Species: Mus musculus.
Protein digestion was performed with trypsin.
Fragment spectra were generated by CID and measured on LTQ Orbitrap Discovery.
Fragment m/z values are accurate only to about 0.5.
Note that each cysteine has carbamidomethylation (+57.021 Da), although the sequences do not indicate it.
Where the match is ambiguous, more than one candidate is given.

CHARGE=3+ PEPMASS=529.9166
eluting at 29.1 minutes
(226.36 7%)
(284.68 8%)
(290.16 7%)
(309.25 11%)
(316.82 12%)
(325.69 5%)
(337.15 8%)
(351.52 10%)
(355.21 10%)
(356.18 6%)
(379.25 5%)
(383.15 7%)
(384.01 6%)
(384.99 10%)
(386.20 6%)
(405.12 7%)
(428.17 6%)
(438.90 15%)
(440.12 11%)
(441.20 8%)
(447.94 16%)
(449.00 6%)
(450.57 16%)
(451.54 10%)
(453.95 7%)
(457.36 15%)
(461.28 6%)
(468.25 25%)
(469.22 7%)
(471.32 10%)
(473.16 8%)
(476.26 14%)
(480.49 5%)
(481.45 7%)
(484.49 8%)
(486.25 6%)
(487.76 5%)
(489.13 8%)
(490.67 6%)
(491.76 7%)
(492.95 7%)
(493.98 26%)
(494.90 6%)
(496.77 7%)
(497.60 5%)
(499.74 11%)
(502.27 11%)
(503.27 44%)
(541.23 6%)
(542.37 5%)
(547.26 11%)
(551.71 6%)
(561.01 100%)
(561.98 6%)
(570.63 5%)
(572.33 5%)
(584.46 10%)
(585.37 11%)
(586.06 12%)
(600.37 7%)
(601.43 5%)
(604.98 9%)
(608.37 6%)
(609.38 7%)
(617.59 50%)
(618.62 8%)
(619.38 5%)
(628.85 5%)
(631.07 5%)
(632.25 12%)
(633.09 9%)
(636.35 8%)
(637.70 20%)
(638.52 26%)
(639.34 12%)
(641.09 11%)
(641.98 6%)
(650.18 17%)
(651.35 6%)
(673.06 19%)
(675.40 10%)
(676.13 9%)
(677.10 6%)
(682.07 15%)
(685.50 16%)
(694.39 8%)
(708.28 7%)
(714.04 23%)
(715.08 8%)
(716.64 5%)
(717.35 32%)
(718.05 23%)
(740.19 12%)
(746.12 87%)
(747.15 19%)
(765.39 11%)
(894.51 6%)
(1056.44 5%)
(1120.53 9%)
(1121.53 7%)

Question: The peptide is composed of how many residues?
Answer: Length: 14 residues.

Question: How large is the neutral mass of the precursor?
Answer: 1586.728 Da. Working: subtract the proton mass 1.00728 from the m/z, then multiply by 3.

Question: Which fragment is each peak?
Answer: b4-H2O (337.15), b4 (355.21), y7 2+ (447.94), b5 (468.25), b5 iso1 (469.22), y4-H2O (503.27), b6-H2O (547.26), y9 2+ (561.01), y10 2+ (617.59), y5-H2O (632.25), y5 (650.18), y5 iso1 (651.35), y11 2+ (682.07), b7 (694.39), y12 2+ (717.35), y13 2+ (746.12), y6 (765.39), y7 (894.51), y9 (1120.53), y9 iso1 (1121.53)

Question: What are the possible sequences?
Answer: PGAELPEEDEAM[+15.9949]KR
Reliability: 0.99